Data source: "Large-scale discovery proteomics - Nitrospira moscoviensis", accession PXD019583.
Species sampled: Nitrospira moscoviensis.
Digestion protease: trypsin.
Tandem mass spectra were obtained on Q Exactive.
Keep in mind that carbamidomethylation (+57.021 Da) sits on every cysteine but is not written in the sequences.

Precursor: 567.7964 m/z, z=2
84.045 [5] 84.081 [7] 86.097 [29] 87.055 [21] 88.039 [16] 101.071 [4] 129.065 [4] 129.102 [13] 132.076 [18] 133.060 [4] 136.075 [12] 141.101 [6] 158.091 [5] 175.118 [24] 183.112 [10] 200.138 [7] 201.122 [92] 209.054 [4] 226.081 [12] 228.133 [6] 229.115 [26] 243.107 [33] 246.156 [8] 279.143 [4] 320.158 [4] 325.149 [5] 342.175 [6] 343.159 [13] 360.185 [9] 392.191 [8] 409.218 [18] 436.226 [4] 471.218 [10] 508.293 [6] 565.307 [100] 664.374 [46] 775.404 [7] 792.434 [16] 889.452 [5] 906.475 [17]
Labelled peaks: 175.12 -> y1+; 246.16 -> y2+; 409.22 -> y3+; 565.31 -> y5+; 664.37 -> y6+; 792.43 -> y7+; 906.48 -> y8+; 229.12 -> b2+; 343.16 -> b3+; 471.22 -> b4+; 158.09 -> y1-NH3+; 392.19 -> y3-NH3+; 775.40 -> y7-NH3+; 325.15 -> b3-H2O+; 88.04 -> a1+; 201.12 -> a2+; 200.14 -> int(LN-CO); 228.13 -> int(LN); 243.11 -> int(NQ); 320.16 -> int(GVY); 342.18 -> int(NQV); 84.05 -> Q-NH3 immonium; 86.10 -> L/I immonium; 87.06 -> N immonium; 101.07 -> Q immonium; 136.08 -> Y immonium
Rank 1: DLNQVGVYAR
ID confidence: 0.99
PTMs: none | Molecular formula: C49H79N15O16 | Precursor mass error: -4.1 ppm | Source protein: 4-hydroxy-tetrahydrodipicolinate reductase (dapB, A0A0K2G7A9) | Species: Nitrospira moscoviensis | Observed mass: 1133.578 Da | Order not fixed by the main ion series: D1-L2, G6-V7